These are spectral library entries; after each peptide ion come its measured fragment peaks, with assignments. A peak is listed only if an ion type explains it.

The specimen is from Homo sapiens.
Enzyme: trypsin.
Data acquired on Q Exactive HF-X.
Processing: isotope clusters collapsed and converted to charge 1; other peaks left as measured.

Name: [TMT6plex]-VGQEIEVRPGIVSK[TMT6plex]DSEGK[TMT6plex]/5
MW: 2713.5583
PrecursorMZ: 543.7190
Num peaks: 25
101.071 74 imm(Q)
102.055 299 imm(E)
230.171 862 cleaved tag
301.245 108 a(1)
329.240 243 b(1)
376.277 536 y(1)
386.261 350 b(2)
433.298 441 y(2)
486.325 121 a(3)
514.320 521 b(3)
561.336 181 y(6)^2+
615.368 164 a(4)
643.363 570 b(4)
647.871 110 b(10)^2+
1208.692 398 y(7)
1379.826 228 a(11)
1407.820 165 b(11)
1574.920 274 y(11)
1830.090 464 y(13)
1941.118 351 y(14)-H2O
1959.133 999 y(14)
2066.206 93 b(15)
2072.218 414 y(15)
2183.251 79 y(16)-H2O
2201.263 121 y(16)
Certainty: confident

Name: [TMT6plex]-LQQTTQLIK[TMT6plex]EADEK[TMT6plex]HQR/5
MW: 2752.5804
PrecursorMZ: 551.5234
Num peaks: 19
101.071 148 imm(Q)
110.072 157 imm(H)
158.093 105 y(1)-NH3
175.120 626 y(1)
230.171 999 cleaved tag
315.261 126 a(1)
343.256 357 b(1)
471.315 308 b(2)
682.415 76 b(4)-H2O
783.460 85 b(5)-H2O
926.541 207 y(5)
1112.607 69 y(7)
1197.667 90 y(16)-NH3^2+
1598.908 168 y(9)
1711.999 311 y(10)
1825.078 299 y(11)
1936.116 200 y(12)-NH3
1953.135 295 y(12)
2054.185 218 y(13)
Certainty: confident

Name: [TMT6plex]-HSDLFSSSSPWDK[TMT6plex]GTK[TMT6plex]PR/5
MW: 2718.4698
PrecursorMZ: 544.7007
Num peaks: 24
110.071 74 imm(H)
120.081 523 imm(F)
147.077 39 internal-SS-CO
159.092 38 imm(W)
175.072 38 internal-SS
175.119 193 y(1)
184.118 65 b(1)^2+
227.635 37 b(2)^2+
230.171 376 cleaved tag
272.172 40 y(2)
367.230 106 b(1)
551.279 122 b(3)-H2O
569.289 999 b(3)
654.379 89 a(4)
682.373 254 b(4)
1144.759 388 y(6)
1259.786 48 y(7)
1445.866 54 y(8)
1542.920 351 y(9)
1716.985 108 y(11)
1804.015 227 y(12)
1873.038 53 y(13)-H2O
1891.048 414 y(13)
2038.114 58 y(14)
Certainty: confident

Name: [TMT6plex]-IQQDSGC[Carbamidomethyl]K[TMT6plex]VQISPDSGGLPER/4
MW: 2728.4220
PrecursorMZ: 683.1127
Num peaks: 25
101.071 166 imm(Q)
133.043 111 imm(C(cam))
175.119 384 y(1)
228.135 93 internal-GGL
230.171 999 cleaved tag
315.260 107 a(1)
343.255 324 b(1)
384.189 331 y(3)-NH3
401.216 314 y(3)
471.314 395 b(2)
599.373 118 b(3)
628.343 193 y(6)
714.401 304 b(4)
715.375 631 y(7)
830.403 314 y(8)
927.457 742 y(9)
1014.488 233 y(10)
1347.750 337 a(8)
1375.744 809 b(8)
1446.819 234 a(9)
1474.814 478 b(9)
1574.877 254 a(10)
1602.873 953 b(10)
1687.962 89 a(11)
1715.961 154 b(11)
Certainty: confident